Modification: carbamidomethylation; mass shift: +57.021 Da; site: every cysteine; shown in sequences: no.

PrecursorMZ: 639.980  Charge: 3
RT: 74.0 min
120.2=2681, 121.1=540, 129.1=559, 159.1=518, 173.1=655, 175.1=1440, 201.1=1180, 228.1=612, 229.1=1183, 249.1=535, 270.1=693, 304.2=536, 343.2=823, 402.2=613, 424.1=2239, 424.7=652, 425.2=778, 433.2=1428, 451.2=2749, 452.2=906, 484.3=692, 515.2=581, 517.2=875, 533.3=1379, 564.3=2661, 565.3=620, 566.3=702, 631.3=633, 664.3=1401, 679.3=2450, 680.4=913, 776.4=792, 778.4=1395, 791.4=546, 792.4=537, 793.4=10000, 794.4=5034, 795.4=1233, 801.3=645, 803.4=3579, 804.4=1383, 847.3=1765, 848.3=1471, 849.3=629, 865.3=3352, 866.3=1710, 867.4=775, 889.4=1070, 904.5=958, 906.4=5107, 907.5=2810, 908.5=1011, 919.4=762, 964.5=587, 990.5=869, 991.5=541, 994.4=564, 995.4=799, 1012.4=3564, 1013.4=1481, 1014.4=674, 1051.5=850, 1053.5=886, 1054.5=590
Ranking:
1) KGM[Oxidation]SIMNSFINDIFER [probable]
2) KGMSIM[Oxidation]NSFINDIFER [unlikely]
Modified residues: oxidation on M3
Elemental formula: C83H132N22O26S2
Explained intensity: 69%
Backbone bonds with an ion: 11 of 15
Precursor neutral mass: 1916.918 Da
Fragment annotation under the best match:
m/z 120.2: imm(F)
m/z 175.1: y1+
m/z 304.2: y2+
m/z 402.2: b4-H2O+
m/z 424.1: b8-H2O++
m/z 433.2: b8++ or y3-H2O+
m/z 451.2: y3+
m/z 452.2: y3+ isotope
m/z 515.2: b5-H2O+
m/z 533.3: b5+
m/z 564.3: y4+
m/z 565.3: y4+ isotope
m/z 664.3: b6+
m/z 679.3: y5+
m/z 680.4: y5+ isotope
m/z 776.4: y6-NH3+
m/z 778.4: b7+
m/z 793.4: y6+
m/z 794.4: y6+ isotope
m/z 847.3: b8-H2O+
m/z 865.3: b8+
m/z 866.3: b8+ isotope
m/z 889.4: y7-NH3+
m/z 906.4: y7+
m/z 907.5: y7+ isotope
m/z 994.4: b9-H2O+
m/z 995.4: b9-NH3+
m/z 1012.4: b9+
m/z 1013.4: b9+ isotope
m/z 1053.5: y8+
m/z 1054.5: y8+ isotope

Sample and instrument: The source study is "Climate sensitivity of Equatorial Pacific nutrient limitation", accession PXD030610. Sample details: organism: marine plankton community; material: filtered near-surface seawater particles. The enzyme used for digestion was trypsin. Acquisition details: instrument Orbitrap Fusion, fragmentation HCD. Fragment masses are of low resolution, good to about 0.5 m/z.